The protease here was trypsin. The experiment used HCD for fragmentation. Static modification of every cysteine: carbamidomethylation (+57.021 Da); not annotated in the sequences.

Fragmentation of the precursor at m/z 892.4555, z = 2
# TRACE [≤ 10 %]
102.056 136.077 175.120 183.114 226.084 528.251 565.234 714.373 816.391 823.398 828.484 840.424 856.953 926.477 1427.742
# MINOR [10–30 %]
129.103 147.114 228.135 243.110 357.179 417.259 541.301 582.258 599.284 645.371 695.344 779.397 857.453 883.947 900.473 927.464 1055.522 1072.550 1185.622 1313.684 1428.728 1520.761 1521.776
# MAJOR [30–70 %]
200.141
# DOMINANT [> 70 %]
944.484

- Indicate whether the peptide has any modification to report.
  No, nothing to report.

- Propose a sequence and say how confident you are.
  #1 NLENGALQPSDLDRNK - 99%

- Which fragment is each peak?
  imm E = 102.056, y1-H2O = 129.103, y1 = 147.114, a2 = 200.141, b2 = 228.135, int. NGA = 243.110, b3 = 357.179, y3 = 417.259, b5 = 528.251, b6-NH3 = 582.258, b6 = 599.284, y5 = 645.371, b7-NH3 = 695.344, y13++ = 714.373, b8-NH3 = 823.398, b8 = 840.424, precursor-NH3++ = 883.947, y8-H2O = 926.477, y8-NH3 = 927.464, y8 = 944.484, y9-NH3 = 1055.522, y9 = 1072.550, y10 = 1185.622, y12 = 1313.684, y13 = 1427.742

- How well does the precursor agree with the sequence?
  Theoretical m/z = 892.4503, thus error = +5.8 ppm.